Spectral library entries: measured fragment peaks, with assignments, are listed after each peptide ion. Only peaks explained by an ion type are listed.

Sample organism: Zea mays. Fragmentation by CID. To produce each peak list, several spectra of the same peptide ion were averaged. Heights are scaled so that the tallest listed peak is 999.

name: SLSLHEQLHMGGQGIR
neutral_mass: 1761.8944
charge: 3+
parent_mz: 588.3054
mass: [492.583,559.289,582.297,604.300,613.305,617.305,681.831,682.343,718.349,738.377,781.885,795.387,855.414,908.469,1079.525,1096.551,1225.596]
relInt: [103,90,167,140,247,186,472,275,601,169,999,179,257,108,90,146,163]
label: ["y13+++","y15+++","precursor-H2O+++","y11-H2O++","y11++","b11++","y12++","y12++ 13C","y7","y13++","y14++","b7","y8","b8","y10-NH3","y10","y11"]
Estimated confidence: 99%

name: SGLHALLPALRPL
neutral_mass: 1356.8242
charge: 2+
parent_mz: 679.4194
mass: [367.203,385.248,395.198,395.226,438.238,466.233,550.842,561.304,565.336,569.367,579.317,607.383,635.895,649.391,664.405,666.420,670.403,674.389,692.400,779.502,892.587,963.623,973.574,1100.684]
relInt: [151,54,302,117,102,407,349,40,92,43,463,46,25,25,88,999,101,37,521,519,552,538,28,58]
label: ["a4","y3","b4","b8++","a5","b5","y10++","b6-H2O","b11++","y5","b6","y11++","y12++","y6-NH3","a7","y6","precursor-H2O++","b7-H2O","b7","y7","y8","y9","b10","y10"]
Estimated confidence: 99%

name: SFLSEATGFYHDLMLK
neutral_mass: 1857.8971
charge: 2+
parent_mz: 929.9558
mass: [235.102,348.185,435.216,504.314,546.247,564.260,607.299,617.284,619.335,635.299,712.843,718.330,736.345,775.354,793.368,812.895,919.458,920.942,921.440,1066.527,1123.548,1224.597,1295.635]
relInt: [349,512,561,431,584,411,306,307,473,581,430,342,387,263,278,999,554,556,799,324,835,615,376]
label: ["b2","b3","b4","y4","b5-H2O","b5","a6","b6-H2O","y5","b6","y12++","b7-H2O","b7","b8-H2O","b8","y14++","y7","precursor-H2O++","precursor-NH3++","y8","y9","y10","y11"]
Estimated confidence: 99%